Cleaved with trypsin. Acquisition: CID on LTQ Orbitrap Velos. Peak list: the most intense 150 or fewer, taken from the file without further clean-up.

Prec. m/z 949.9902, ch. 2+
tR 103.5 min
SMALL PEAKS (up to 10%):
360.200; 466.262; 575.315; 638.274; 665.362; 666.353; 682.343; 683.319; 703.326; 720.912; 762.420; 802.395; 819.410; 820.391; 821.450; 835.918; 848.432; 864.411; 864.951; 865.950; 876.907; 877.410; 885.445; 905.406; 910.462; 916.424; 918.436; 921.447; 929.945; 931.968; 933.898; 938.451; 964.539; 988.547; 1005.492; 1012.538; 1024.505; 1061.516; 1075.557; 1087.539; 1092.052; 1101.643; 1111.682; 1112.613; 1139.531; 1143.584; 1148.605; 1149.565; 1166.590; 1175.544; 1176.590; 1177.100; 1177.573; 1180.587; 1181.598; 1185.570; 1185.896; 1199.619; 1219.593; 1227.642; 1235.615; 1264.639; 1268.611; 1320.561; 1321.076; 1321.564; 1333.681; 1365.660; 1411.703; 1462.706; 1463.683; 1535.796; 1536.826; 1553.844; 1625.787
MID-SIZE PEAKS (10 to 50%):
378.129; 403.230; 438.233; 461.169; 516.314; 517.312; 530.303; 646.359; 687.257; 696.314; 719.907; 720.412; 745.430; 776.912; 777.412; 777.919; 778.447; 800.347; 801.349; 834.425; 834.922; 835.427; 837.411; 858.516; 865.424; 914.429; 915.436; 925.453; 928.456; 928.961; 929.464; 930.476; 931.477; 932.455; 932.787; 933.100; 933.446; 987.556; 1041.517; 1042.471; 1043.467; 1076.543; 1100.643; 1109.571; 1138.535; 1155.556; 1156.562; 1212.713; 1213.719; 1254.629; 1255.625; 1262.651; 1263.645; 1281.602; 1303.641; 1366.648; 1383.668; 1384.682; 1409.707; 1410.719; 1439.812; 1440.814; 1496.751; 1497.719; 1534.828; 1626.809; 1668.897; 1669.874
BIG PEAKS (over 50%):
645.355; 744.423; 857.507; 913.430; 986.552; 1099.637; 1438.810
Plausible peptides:
- MVDDPELLELVELEVR (prob. 99%)
Mods: none
Calculated monoisotopic mass: 1897.9707 Da
Mass error: -2.5 ppm
Share of listed intensity explained: 52%
Bond coverage: 11 of 15
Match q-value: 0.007
Observed mass: 1897.966 Da
Order not shown by the fragments: M1-D3, P5-E6, V15-R16
Peak labels: 403.23 y3, 461.17 b4, 516.31 y4, 645.36 y5, 646.36 y5 M+1, 687.26 b6, 719.91 y12++, 720.41 y12++ M+1, 720.91 y12++ M+2, 744.42 y6, 745.43 y6 M+1, 777.41 y13++, 777.92 y13++ M+1, 800.35 b7, 801.35 b7 M+1, 857.51 y7, 858.52 y7 M+1, 913.43 b8, 914.43 b8 M+1, 915.44 b8 M+2, 986.55 y8, 987.56 y8 M+1, 1042.47 b9, 1043.47 b9 M+1, 1099.64 y9, 1100.64 y9 M+1, 1101.64 y9 M+2, 1155.56 b10, 1156.56 b10 M+1, 1212.71 y10, 1213.72 y10 M+1, 1254.63 b11, 1255.63 b11 M+1, 1365.66 b12-H2O, 1383.67 b12, 1384.68 b12 M+1, 1438.81 y12, 1439.81 y12 M+1, 1440.81 y12 M+2, 1496.75 b13, 1536.83 y13-NH3, 1553.84 y13, 1625.79 b14